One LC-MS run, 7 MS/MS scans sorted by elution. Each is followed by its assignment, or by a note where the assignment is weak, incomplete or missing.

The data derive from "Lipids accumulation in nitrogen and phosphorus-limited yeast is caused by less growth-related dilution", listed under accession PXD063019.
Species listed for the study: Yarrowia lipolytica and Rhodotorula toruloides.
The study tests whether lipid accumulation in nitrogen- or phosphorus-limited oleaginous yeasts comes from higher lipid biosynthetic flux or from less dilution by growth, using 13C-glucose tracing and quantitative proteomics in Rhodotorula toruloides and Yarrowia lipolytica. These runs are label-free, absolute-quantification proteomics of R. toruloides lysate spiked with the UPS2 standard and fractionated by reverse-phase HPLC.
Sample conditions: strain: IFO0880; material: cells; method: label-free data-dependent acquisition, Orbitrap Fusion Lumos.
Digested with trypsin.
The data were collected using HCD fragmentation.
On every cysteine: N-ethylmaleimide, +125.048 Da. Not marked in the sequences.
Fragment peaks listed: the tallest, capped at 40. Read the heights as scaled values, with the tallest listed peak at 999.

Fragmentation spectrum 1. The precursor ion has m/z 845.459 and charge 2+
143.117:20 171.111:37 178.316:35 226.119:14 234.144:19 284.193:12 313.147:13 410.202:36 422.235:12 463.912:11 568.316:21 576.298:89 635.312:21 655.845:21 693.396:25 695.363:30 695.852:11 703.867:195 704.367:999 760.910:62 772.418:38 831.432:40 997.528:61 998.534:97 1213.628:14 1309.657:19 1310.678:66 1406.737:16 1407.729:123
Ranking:
#1 AVLPPSQPQPVPSSASK - probable, 90%
Interpreted peaks: 143.117 a2, 171.111 b2, 234.144 y2, 284.193 b3, 313.147 int PSQ, 410.202 int PPSQ, 422.235 int PQPV, 576.298 y6, 635.312 int PPSQPQ, 693.396 b7, 695.363 y14-NH3++, 703.867 y14++, 772.418 y8, 997.528 y10, 998.534 b10-NH3, 1309.657 y13, 1406.737 y14

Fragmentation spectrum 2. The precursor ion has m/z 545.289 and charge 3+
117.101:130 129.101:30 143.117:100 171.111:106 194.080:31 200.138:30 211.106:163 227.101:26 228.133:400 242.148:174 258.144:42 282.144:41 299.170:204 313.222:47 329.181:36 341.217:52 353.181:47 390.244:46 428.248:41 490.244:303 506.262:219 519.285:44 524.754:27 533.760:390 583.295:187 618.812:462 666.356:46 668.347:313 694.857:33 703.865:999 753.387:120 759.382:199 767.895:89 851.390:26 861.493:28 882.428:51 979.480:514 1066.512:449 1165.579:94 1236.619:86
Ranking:
#1 VQAVAVSPESFESRK - secure, 99%
Interpreted peaks: 129.101 y1-H2O, 143.117 int AV-CO, 171.111 int AV, 200.138 a2, 211.106 b2-NH3, 227.101 int PE, 228.133 b2, 242.148 int AVA, 258.144 int AVS, 282.144 b3-NH3, 299.170 b3, 341.217 int AVAV, 390.244 y3, 490.244 y8++, 519.285 y4, 524.754 y9-H2O++, 533.760 y9++, 583.295 y10++, 618.812 y11++, 666.356 y5, 668.347 y12++, 694.857 y13-H2O++, 703.865 y13++, 753.387 y6, 759.382 y14-NH3++, 767.895 y14++, 882.428 y7, 979.480 y8, 1066.512 y9, 1165.579 y10, 1236.619 y11

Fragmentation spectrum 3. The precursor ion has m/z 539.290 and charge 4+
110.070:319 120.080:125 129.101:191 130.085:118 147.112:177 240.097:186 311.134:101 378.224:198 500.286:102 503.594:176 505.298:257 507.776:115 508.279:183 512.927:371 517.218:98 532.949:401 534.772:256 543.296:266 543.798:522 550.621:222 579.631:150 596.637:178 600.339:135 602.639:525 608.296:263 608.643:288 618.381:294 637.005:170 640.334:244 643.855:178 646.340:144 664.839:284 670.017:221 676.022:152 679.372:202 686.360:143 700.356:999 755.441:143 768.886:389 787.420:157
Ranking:
#1 SRPEADRQQFIAHLSSLAK - secure, 99%
Interpreted peaks: 110.070 imm. H, 120.080 imm. F, 129.101 y1-H2O, 130.085 y1-NH3, 147.112 y1, 378.224 y7++, 500.286 y13+++, 505.298 y5, 512.927 b13+++, 550.621 b14+++, 579.631 b15+++, 608.296 b10++, 608.643 b16+++, 618.381 y6, 646.340 b17+++, 664.839 b11++, 670.017 b18+++, 700.356 b12++, 755.441 y7, 768.886 b13++

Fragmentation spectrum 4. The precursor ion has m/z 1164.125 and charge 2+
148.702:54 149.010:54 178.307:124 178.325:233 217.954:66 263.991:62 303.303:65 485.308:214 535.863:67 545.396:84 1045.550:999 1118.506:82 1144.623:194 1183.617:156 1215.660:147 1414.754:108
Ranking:
#1 ILALTSENAAQAVPSTSSTPGLAK - uncertain, 60%
Interpreted peaks: 485.308 y5, 1045.550 y11, 1144.623 y12, 1183.617 b12, 1215.660 y13, 1414.754 y15

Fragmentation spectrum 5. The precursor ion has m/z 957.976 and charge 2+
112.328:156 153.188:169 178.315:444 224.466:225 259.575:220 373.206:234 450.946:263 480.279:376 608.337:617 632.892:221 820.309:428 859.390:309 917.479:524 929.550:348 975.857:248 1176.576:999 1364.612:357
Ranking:
#1 (pyro)-QVVLGAGMPESTEATTVNK - uncertain, 60%
Interpreted peaks: 373.206 int ATTV, 480.279 b5, 608.337 b7, 1176.576 y11, 1364.612 y13

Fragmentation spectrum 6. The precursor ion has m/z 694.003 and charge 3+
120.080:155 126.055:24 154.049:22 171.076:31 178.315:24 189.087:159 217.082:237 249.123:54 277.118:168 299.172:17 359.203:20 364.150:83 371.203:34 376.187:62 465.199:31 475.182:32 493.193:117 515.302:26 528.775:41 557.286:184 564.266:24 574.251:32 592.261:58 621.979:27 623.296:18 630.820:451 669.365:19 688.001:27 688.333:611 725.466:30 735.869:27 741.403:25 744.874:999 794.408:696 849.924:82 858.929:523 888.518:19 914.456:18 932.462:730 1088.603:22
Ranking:
#1 SEFEVLDFGSVEPERPSR - secure, 99%
Interpreted peaks: 120.080 imm. F, 189.087 a2, 217.082 b2, 249.123 int EF-CO, 277.118 int EF, 359.203 y3, 364.150 b3, 371.203 y6++, 376.187 int FEV, 465.199 a4, 475.182 b4-H2O, 493.193 b4, 515.302 y4, 528.775 y9++, 557.286 y10++, 564.266 a5, 574.251 b5-H2O, 592.261 b5, 621.979 y16+++, 630.820 y11++, 688.001 precursor-H2O+++, 688.333 y12++, 735.869 y13-H2O++, 741.403 y6, 744.874 y13++, 794.408 y14++, 849.924 y15-H2O++, 858.929 y15++, 932.462 y16++

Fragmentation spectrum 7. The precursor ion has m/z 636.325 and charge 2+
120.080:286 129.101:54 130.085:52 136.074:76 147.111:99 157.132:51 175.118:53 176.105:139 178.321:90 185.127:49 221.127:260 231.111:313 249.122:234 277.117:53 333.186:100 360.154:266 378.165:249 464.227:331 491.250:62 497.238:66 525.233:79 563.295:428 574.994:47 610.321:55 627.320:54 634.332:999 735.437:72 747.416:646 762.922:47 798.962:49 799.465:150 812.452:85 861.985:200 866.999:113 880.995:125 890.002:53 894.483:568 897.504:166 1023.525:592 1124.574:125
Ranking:
#1 FTEFLAVMTGR - secure, 99%
Interpreted peaks: 120.080 imm. F, 157.132 int LA-CO, 175.118 y1, 185.127 int LA, 221.127 a2, 231.111 b2-H2O, 249.122 b2, 277.117 int EF, 333.186 y3, 360.154 b3-H2O, 378.165 b3, 464.227 y4, 491.250 int TEFL, 497.238 a4, 525.233 b4, 563.295 y5, 627.320 precursor-H2O++, 634.332 y6, 747.416 y7, 894.483 y8, 1023.525 y9, 1124.574 y10